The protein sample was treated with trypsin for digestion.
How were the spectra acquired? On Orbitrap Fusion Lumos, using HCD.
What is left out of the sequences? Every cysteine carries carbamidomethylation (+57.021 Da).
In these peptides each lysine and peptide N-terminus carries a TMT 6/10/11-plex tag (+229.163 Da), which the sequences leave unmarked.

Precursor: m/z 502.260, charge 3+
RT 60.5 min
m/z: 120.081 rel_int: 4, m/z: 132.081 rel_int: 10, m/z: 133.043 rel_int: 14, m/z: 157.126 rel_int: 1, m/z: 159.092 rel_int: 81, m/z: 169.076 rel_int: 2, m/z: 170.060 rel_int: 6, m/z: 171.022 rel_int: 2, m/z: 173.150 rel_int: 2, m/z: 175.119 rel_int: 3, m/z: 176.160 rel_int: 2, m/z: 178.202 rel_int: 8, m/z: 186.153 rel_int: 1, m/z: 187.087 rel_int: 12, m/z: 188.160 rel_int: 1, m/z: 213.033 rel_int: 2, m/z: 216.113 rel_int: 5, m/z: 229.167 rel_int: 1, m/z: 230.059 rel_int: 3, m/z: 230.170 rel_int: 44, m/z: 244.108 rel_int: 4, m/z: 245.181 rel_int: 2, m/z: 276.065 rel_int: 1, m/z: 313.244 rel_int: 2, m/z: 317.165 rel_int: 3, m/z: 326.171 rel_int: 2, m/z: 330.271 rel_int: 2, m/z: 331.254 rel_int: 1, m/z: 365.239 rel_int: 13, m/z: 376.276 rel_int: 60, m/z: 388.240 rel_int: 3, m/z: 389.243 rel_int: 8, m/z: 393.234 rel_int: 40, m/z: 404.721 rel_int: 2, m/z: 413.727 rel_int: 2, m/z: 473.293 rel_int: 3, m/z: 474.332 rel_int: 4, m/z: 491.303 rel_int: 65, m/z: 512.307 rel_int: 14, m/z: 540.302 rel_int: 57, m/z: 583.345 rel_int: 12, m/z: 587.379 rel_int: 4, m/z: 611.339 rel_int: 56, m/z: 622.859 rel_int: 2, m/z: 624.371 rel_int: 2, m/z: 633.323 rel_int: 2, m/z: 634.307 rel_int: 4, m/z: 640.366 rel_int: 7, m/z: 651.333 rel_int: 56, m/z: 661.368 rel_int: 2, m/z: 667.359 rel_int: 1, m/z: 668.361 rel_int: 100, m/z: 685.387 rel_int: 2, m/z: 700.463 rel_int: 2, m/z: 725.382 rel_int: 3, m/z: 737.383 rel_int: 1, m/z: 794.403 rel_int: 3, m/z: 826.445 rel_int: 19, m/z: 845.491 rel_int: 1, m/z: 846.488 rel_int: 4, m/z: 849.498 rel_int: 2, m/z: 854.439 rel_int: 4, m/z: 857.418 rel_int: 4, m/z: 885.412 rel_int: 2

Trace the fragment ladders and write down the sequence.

Converting the precursor at m/z 502.260 (3+) to neutral mass gives 1503.758 Da.

From a start of water plus a proton (19.018), the y ions read from the C-terminal end:
y1 376.276: +357.258 = K(+229.16)
y2 491.303: +115.027 = D
y3 651.333: +160.030 = C(+57.02)
Going from the last y ion to the whole peptide (MH+): 853.43 = a gap, not read here

b ladder as read from the N-terminus, with a proton (1.007) as the base:
b1 393.234: +392.227 = Y with the terminal +229.16
b2 540.302: +147.068 = F
b3 611.339: +71.037 = A
b4 668.361: +57.022 = G
b5 854.439: +186.078 = W
From: last b ion; to: whole peptide (MH+ - H2O); difference: 632.32 = a gap, not read here

matched_peptide = YFAGWCDK; calculated_mass = 1503.759 Da.

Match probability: 99%
Interpreted peaks: immonium F = 120.081; immonium C(cam) = 133.043; immonium W = 159.092; int GW-CO = 216.113; tag ion = 230.170; int GW = 244.108; int CD = 276.065; y3-H2O^2 = 317.165; y3^2 = 326.171; a1 = 365.239; y1 = 376.276; b1 = 393.234; y2-H2O = 473.293; y2 = 491.303; a2 = 512.307; b2 = 540.302; a3 = 583.345; b3 = 611.339; y3-H2O = 633.323; y3-NH3 = 634.307; a4 = 640.366; y3 = 651.333; b4 = 668.361; a5 = 826.445; b5 = 854.439